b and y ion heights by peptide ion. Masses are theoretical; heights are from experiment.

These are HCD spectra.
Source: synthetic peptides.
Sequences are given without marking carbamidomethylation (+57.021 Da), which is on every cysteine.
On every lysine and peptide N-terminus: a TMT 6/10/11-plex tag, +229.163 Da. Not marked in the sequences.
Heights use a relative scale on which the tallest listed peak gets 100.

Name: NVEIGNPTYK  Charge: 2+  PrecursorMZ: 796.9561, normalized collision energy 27
737.440 | 100.00 [y4] / 572.324 | 85.01 [b3] / 856.473 | 71.00 [b6] / 685.408 | 62.99 [b4] / 376.276 | 58.01 [y1] / 908.504 | 56.01 [y6] / 443.282 | 54.00 [b2] / 344.213 | 48.00 [b1] /
1021.588 | 26.00 [y7] / 539.339 | 25.00 [y2] / 742.430 | 25.00 [b5] / 1150.631 | 23.00 [y8] / 851.482 | 16.00 [y5] / 1249.699 | 12.00 [y9] / 1054.573 | 9.00 [b8] / 640.387 | 7.00 [y3] /
625.353 | 2.00 [y9(2+)]

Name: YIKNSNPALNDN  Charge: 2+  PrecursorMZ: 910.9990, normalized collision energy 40
589.850 | 100.00 [b6(2+)] / 393.234 | 23.00 [b1] / 638.377 | 23.00 [b7(2+)] / 673.895 | 22.00 [b8(2+)] / 506.318 | 10.00 [b2] / 1178.693 | 8.00 [b6] / 248.088 | 5.00 [y2] / 863.576 | 4.00 [b3] /
977.618 | 4.00 [b4] / 362.131 | 3.00 [y3] / 133.061 | 2.00 [y1] / 643.305 | 2.00 [y6] / 730.437 | 2.00 [b9(2+)] / 787.459 | 2.00 [b10(2+)] / 1064.651 | 2.00 [b5] / 844.972 | 1.00 [b11(2+)]

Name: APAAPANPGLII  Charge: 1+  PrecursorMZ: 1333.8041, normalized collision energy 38
540.334 | 100.00 [b4] / 301.207 | 85.99 [b1] / 469.297 | 77.98 [b3] / 512.344 | 58.98 [y5] / 822.467 | 33.01 [b7] / 398.260 | 15.00 [b2] / 708.424 | 13.00 [b6] / 794.477 | 11.00 [y8] /
637.387 | 7.00 [b5] / 976.541 | 5.00 [b9] / 1089.625 | 4.00 [b10] / 245.186 | 3.00 [y2] / 1202.709 | 2.00 [b11] / 415.292 | 1.00 [y4]

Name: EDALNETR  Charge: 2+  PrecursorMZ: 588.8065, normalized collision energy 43
276.167 | 100.00 [y2] / 474.240 | 72.02 [b2] / 545.277 | 66.02 [b3] / 175.119 | 56.98 [y1] / 703.373 | 45.00 [y6] / 658.361 | 34.01 [b4] / 772.404 | 32.01 [b5] / 359.213 | 18.01 [b1] /
901.446 | 13.00 [b6] / 818.400 | 12.00 [y7] / 405.209 | 5.00 [y3] / 519.252 | 5.00 [y4] / 632.336 | 4.00 [y5]

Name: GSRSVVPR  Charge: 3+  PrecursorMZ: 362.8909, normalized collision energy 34
175.119 | 100.00 [y1] / 272.172 | 60.99 [y2] / 371.240 | 39.99 [y3] / 557.341 | 36.01 [y5] / 358.716 | 33.01 [b5(2+)] / 265.666 | 30.00 [b3(2+)] / 408.250 | 29.00 [b6(2+)] / 309.182 | 22.00 [b4(2+)] /
470.309 | 22.00 [y4] / 374.224 | 13.00 [b2] / 287.192 | 11.00 [b1] / 357.224 | 5.00 [y6(2+)] / 716.425 | 5.00 [b5] / 400.741 | 4.00 [y7(2+)] / 186.124 | 3.00 [y3(2+)] / 136.589 | 2.00 [y2(2+)] /
235.658 | 2.00 [y4(2+)]